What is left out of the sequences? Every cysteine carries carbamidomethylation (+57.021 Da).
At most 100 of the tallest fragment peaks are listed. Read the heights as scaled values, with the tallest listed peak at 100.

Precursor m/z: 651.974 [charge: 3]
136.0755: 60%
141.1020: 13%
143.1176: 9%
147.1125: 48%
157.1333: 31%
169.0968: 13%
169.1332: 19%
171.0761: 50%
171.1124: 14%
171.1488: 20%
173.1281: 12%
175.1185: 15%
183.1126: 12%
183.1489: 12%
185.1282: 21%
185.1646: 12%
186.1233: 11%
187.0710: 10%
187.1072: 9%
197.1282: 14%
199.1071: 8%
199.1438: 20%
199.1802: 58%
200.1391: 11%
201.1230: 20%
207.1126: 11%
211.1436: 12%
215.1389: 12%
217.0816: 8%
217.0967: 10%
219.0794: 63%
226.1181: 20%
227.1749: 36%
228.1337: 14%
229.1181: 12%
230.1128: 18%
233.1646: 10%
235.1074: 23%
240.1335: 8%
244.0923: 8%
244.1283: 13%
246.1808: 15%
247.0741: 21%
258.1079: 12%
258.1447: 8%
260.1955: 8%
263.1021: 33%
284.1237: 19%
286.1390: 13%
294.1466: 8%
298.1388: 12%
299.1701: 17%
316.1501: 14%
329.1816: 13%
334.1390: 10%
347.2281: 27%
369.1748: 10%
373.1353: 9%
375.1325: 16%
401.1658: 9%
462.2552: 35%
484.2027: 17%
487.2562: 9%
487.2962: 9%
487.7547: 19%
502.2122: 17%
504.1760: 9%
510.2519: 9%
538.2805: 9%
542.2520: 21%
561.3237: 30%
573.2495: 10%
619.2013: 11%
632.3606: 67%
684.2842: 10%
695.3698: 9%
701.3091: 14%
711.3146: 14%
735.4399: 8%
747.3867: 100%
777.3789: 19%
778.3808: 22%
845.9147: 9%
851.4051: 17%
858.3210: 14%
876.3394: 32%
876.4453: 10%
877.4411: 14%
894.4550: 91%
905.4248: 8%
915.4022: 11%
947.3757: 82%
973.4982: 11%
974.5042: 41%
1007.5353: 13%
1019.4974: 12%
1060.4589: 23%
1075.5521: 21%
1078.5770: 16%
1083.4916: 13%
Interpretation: DMQEDKEAIFDAVDTVK
Estimated confidence: confident
Modifications: none
Matched intensity: 42%
Bond coverage: 14 of 16
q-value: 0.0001
Source protein: Argininosuccinate lyase (argH, A3DBU0)
Marked peaks: 147.11: y1, 246.18: y2, 347.23: y3, 462.26: y4, 561.32: y5, 632.36: y6, 747.39: y7, 894.46: y8, 1007.54: y9, 1078.58: y10, 247.07: b2, 375.13: b3, 504.18: b4, 619.20: b5, 876.34: b7, 947.38: b8, 1060.46: b9, 876.45: y8-H2O, 845.91: y15-NH3++, 858.32: b7-H2O, 219.08: a2, 286.14: int(DAV), 298.14: int(VDT-H2O), 316.15: int(VDT), 329.18: int(KEA), 334.14: int(FDA), 373.14: int(QED), 401.17: int(DAVD), 502.21: int(EDKE)

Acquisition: The sample: organism: SEM1b microbial consortium (Ruminiclostridium thermocellum, Coprothermobacter proteolyticus, Methanothermobacter thermautotrophicus and others); material: cells from culture; medium: spruce cellulose medium; time: 18 h. Digestion of the proteins employed trypsin. Acquisition details: instrument Q Exactive, fragmentation HCD.